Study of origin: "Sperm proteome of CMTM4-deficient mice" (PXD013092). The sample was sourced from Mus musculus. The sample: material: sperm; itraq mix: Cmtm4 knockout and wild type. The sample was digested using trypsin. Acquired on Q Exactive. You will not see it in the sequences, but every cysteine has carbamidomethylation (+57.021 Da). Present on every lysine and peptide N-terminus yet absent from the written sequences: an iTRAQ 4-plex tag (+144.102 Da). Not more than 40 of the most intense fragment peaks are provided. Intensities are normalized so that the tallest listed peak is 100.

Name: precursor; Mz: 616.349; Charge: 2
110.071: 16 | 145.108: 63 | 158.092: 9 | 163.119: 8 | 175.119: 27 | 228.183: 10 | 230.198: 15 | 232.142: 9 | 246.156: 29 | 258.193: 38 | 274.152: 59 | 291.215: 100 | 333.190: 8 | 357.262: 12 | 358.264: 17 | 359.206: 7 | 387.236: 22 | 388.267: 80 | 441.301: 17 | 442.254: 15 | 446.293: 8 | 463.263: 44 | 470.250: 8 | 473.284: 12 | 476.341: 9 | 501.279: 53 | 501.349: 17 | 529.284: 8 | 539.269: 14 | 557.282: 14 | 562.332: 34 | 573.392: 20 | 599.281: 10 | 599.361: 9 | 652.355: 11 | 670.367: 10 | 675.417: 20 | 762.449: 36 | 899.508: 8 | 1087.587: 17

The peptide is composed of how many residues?
The peptide is 9 residues long.

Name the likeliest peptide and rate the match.
STHSLVGDK
Match probability: 99%
Competing matches: none

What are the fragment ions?
110.071 (imm(H)), 145.108 (intact tag), 232.142 (b1+), 291.215 (y1+), 333.190 (b2+), 442.254 (a3+), 463.263 (y3+), 470.250 (b3+), 529.284 (a4+), 539.269 (b4-H2O+), 557.282 (b4+), 562.332 (y4+), 652.355 (b5-H2O+), 670.367 (b5+), 675.417 (y5+), 762.449 (y6+), 899.508 (y7+)

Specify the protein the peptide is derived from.
Threonine synthase-like 1 (Thnsl1, Q8BH55), residues 48 to 56.

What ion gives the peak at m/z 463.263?
m/z 463.263: y3+, the last 3 residues (GDK), charge 1+.

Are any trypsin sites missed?
Missed cleavages: none.